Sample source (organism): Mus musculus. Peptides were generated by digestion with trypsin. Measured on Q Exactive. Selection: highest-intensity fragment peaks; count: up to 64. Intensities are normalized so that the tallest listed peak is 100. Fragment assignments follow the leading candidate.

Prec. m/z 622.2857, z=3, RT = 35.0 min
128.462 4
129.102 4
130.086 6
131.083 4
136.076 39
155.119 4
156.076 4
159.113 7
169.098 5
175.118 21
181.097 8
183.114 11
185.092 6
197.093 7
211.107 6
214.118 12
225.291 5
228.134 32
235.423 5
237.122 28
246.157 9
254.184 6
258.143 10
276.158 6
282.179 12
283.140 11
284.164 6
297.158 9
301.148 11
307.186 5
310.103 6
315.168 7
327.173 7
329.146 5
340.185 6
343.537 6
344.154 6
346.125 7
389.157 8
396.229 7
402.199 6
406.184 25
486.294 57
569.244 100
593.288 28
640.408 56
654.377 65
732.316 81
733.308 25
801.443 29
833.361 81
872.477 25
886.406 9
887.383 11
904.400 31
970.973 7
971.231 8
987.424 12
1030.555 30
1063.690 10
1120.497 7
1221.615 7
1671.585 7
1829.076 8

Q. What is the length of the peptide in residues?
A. 16 residues long.

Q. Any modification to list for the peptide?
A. Affirmative: carbamidomethylation on C14.

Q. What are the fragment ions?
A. 136.08 immonium Y | 175.12 y1 | 211.11 b2-NH3 | 228.13 b2 | 246.16 y2 | 283.14 internal-NSV-H2O | 297.16 b3-H2O | 301.15 internal-NSV | 315.17 b3 | 346.13 internal-TED | 389.16 y3-NH3 | 396.23 b4-H2O | 402.20 internal-NSVT | 406.18 y3 | 569.24 y4 | 732.32 y5 | 833.36 y6 | 887.38 y7-NH3 | 904.40 y7 | 987.42 y8-H2O

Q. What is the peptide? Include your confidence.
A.
  LNSVTTEDTATYYC(cam)AR (prob. 0.99)